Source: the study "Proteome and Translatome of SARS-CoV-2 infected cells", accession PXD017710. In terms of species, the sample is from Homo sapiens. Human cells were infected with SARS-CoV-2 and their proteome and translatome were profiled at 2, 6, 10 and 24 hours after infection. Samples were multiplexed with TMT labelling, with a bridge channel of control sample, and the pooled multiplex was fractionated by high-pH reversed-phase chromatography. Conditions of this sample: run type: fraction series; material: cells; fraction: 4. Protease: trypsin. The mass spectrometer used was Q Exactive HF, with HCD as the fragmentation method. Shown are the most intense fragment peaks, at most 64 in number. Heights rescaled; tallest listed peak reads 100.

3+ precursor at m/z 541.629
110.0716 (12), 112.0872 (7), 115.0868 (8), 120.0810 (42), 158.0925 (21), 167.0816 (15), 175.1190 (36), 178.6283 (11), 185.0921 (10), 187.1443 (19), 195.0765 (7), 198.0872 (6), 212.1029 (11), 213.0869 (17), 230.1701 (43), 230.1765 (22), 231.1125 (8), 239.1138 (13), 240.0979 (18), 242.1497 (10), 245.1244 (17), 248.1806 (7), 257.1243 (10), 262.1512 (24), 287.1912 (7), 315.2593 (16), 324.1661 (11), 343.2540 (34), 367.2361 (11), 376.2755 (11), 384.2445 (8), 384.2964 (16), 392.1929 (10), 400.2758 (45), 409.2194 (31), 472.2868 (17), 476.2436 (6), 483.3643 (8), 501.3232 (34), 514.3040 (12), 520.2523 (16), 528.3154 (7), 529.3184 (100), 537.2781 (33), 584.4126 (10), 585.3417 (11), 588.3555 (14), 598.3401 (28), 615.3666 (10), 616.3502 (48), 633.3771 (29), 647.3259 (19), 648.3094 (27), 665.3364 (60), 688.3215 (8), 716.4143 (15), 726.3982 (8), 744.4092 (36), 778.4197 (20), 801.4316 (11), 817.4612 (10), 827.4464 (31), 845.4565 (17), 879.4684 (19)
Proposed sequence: [TMT6plex]-LGESQTLQQFSR
Assignment confidence: secure, 99%
Backbone bonds with an ion: 11 of 11
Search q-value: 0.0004
Species: Homo sapiens
Measured neutral mass: 1621.865 Da
Identified fragments: 112.0872: R-NH3 immonium, 120.0810: F immonium, 158.0925: y1-NH3, 175.1190: y1, 230.1701: tag ion, 242.1497: int LQ, 245.1244: y2-NH3, 257.1243: int QQ, 262.1512: y2, 315.2593: a1, 324.1661: y5-H2O++, 343.2540: b1, 392.1929: y3-NH3, 400.2758: b2, 409.2194: y3, 501.3232: a3, 520.2523: y4-NH3, 529.3184: b3, 537.2781: y4, 588.3555: a4, 598.3401: b4-H2O, 616.3502: b4, 647.3259: y5-H2O, 648.3094: y5-NH3, 665.3364: y5, 716.4143: a5, 726.3982: b5-H2O, 744.4092: b5, 778.4197: y6, 817.4612: a6, 827.4464: b6-H2O, 845.4565: b6, 879.4684: y7